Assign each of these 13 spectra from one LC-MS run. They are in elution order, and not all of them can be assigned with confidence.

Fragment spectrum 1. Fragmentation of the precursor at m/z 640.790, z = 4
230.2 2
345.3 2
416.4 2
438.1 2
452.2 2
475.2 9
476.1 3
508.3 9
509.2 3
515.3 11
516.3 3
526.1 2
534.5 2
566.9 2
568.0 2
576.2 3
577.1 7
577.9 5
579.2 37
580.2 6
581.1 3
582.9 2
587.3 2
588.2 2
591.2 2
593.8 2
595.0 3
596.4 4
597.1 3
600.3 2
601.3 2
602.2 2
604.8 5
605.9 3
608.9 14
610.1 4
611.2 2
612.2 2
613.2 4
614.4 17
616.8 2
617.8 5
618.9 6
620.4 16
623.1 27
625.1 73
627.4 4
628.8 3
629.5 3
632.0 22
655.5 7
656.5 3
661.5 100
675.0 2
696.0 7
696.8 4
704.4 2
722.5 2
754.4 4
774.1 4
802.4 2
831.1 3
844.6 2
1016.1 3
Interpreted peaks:
475.2 y(3)
661.5 y(17)+++
579.2 b(3)
623.1 b(9)++ or b(15)-NH3+++
476.1 y(3) isotope
580.2 b(3) isotope
Assignment: [TMT6plex]-M[Oxidation]SDHRPAM[Oxidation]GYHGQGPSDHYR (0.65)

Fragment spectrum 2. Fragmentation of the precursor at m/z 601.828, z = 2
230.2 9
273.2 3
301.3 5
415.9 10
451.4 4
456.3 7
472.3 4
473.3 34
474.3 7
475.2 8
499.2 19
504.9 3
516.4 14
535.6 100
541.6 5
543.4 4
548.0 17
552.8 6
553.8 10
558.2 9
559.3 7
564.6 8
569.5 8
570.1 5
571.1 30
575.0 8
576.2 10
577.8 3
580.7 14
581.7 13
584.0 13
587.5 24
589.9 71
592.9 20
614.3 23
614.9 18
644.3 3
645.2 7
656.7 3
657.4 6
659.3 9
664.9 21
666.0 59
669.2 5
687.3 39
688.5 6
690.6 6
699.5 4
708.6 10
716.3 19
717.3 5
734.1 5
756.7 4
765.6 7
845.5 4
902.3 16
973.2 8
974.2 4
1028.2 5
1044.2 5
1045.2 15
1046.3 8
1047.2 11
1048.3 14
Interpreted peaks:
516.4 y(4)
644.3 y(5)
845.5 y(8)
902.3 y(9)
301.3 b(1)
472.3 b(4)
687.3 b(6)
499.2 y(4)-NH3
669.2 b(6)-H2O
273.2 a(1)
592.9 precursor-H2O++
688.5 b(6) isotope
Assignment: [TMT6plex]-AGGGSQPPFR (0.75)

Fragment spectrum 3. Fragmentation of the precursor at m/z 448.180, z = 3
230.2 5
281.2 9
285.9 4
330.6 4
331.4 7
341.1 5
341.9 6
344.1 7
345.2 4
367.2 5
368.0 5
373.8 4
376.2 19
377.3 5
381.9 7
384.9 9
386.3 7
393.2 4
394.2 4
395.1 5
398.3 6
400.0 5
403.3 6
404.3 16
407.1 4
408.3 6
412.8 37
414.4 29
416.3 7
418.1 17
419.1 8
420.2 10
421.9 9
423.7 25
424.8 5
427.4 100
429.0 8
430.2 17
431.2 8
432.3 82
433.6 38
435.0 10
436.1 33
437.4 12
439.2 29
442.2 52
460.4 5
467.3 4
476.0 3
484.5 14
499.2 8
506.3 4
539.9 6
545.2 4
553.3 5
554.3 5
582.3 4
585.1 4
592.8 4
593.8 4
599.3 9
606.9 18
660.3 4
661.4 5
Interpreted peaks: none
Assignment: not identified

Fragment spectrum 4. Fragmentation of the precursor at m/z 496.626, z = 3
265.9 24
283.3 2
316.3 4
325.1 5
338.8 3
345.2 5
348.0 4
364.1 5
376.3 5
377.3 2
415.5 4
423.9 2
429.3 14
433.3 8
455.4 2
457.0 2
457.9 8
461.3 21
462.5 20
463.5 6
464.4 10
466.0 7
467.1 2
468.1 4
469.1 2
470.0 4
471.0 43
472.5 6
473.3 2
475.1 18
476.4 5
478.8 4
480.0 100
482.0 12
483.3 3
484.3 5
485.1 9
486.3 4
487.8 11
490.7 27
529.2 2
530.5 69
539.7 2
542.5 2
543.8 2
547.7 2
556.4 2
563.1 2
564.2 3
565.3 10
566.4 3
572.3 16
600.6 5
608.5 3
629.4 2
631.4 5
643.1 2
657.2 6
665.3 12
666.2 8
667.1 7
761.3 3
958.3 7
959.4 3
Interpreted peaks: none
Assignment: unknown

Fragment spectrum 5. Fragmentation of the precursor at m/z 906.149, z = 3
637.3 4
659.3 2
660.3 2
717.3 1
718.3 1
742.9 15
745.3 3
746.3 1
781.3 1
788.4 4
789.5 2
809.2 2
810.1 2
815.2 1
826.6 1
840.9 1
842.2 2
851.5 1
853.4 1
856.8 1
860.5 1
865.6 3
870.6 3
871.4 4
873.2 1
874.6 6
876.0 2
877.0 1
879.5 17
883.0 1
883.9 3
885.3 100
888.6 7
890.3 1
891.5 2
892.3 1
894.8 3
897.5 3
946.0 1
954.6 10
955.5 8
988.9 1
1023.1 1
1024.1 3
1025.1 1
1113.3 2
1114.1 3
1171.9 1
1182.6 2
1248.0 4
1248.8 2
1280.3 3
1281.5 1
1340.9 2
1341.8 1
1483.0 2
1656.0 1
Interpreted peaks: none
Assignment: unknown

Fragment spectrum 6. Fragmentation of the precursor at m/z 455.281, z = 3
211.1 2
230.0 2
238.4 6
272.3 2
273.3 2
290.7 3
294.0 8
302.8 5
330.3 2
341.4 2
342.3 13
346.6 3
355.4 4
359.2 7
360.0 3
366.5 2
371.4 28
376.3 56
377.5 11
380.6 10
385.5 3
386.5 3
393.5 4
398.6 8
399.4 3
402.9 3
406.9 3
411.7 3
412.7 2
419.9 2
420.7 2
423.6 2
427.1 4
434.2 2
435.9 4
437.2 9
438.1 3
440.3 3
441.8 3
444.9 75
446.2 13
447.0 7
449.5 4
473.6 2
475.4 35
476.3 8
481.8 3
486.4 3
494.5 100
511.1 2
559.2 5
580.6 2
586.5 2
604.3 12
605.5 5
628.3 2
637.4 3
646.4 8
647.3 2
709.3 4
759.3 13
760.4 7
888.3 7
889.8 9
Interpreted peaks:
376.3 y(1)
475.4 y(2)
604.3 y(3)
402.9 y(5)++
559.2 b(3)
646.4 b(4)
759.3 b(5)
380.6 b(5)++
444.9 b(6)++
494.5 b(7)++
628.3 b(4)-H2O
371.4 b(5)-H2O++
377.5 y(1) isotope
476.3 y(2) isotope
605.5 y(3) isotope
647.3 b(4) isotope
760.4 b(5) isotope
Assignment: [TMT6plex]-ETVSIEVK[TMT6plex] as its M+1 isotope (0.85)
Cleavages seen: 5 of 7

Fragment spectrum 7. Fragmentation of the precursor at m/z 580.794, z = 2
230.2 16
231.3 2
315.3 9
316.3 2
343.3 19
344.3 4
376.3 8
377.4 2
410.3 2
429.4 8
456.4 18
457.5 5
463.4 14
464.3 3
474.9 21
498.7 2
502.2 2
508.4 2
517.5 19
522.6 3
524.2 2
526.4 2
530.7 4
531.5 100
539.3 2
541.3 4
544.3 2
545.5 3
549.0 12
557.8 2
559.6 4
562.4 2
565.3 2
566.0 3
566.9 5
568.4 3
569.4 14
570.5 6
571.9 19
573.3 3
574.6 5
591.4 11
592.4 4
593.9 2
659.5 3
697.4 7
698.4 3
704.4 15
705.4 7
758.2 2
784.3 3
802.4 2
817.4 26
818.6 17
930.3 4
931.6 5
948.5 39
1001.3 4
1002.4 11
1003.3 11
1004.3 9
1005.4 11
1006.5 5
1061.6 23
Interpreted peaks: none
Assignment: no confident match

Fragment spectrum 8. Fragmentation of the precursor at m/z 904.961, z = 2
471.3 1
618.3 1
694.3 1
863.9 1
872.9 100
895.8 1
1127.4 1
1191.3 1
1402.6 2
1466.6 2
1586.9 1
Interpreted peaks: none
Assignment: unknown

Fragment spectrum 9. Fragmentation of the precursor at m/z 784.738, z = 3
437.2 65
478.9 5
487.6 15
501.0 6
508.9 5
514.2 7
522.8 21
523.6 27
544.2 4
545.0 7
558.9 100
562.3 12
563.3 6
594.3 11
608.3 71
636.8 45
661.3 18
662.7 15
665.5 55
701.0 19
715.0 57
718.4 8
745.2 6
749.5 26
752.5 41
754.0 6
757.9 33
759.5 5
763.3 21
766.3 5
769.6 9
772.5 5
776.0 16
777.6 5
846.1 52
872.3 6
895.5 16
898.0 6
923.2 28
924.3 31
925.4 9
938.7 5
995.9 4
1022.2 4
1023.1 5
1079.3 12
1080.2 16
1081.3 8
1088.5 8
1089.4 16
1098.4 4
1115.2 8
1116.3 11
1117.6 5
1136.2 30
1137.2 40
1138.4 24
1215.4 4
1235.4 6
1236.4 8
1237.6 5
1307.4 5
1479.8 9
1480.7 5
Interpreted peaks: none
Assignment: unidentified

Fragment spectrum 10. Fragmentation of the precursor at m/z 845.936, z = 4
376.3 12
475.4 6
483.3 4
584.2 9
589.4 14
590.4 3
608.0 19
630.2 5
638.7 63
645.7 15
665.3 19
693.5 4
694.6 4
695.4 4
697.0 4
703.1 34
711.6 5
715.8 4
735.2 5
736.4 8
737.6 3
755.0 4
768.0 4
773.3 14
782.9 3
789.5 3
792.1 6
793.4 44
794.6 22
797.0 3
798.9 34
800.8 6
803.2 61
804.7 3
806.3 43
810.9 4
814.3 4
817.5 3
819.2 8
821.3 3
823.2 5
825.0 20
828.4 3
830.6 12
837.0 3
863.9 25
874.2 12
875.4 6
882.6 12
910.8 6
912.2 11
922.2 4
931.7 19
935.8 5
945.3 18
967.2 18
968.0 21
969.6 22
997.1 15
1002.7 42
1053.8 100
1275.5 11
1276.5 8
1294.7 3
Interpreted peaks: none
Assignment: not identified

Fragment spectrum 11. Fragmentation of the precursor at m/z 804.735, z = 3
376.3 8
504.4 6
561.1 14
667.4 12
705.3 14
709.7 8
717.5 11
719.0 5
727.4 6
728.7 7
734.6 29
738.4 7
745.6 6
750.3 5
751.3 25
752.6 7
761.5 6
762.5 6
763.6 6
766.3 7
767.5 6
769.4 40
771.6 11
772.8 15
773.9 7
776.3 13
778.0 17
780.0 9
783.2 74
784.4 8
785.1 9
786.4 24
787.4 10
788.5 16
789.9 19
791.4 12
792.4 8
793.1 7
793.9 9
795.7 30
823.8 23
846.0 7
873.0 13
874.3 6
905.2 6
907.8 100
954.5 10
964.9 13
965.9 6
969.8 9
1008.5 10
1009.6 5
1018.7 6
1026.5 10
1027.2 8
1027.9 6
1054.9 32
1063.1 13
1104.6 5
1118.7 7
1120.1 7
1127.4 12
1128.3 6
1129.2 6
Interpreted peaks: none
Assignment: no peptide assigned

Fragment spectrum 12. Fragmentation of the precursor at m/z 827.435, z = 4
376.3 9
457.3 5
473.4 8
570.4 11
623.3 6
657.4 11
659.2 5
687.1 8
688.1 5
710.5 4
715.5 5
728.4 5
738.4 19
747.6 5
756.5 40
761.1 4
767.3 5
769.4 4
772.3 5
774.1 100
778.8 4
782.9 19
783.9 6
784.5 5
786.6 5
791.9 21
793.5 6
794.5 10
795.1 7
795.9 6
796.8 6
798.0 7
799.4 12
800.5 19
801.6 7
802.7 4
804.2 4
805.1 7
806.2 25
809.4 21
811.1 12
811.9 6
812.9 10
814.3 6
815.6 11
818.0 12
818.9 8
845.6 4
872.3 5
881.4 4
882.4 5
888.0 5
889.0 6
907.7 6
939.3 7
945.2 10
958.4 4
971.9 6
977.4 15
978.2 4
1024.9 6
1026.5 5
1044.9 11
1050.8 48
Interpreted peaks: none
Assignment: not identified

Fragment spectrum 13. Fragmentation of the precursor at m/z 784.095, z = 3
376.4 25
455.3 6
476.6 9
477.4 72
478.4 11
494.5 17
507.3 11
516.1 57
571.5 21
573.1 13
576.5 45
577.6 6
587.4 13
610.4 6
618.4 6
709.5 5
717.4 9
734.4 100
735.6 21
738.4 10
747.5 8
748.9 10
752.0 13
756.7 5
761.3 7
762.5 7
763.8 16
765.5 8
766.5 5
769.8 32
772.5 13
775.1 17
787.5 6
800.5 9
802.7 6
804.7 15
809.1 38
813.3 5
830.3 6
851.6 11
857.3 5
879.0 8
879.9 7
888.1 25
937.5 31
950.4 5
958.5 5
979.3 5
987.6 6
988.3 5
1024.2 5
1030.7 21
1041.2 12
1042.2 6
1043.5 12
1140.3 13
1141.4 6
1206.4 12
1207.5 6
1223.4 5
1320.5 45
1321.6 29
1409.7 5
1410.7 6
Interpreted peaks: none
Assignment: no reliable match

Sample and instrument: The sample was prepared from Homo sapiens. Experimental condition: run type: fraction series; material: hiPSC-derived pancreatic endocrine cells and adult pancreatic islets (mixed in TMT pool); extract: basic pH reversed-phase peptide fraction. Enzymatic digestion was performed using trypsin. Recorded with CID fragmentation (instrument: Orbitrap Fusion). MS2 resolution: low (0.5 m/z tolerance).